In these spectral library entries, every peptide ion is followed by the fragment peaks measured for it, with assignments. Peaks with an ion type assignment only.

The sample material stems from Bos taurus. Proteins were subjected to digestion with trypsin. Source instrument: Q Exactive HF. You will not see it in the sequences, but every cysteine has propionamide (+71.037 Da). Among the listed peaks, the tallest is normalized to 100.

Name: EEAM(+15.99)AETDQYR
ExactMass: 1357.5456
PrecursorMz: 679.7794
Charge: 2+
mz: [175.118, 219.077, 231.097, 259.092, 312.118, 330.128, 459.151, 581.269, 682.311, 811.362, 882.395]
intensity: [19, 24, 16, 18, 43, 16, 51, 21, 57, 65, 100]
label: ["y1", "int. AM(+15.99)", "a2", "b2", "b3-H2O", "b3", "b4-H2O", "y4", "y5", "y6", "y7"]
Confidence in the match: 99%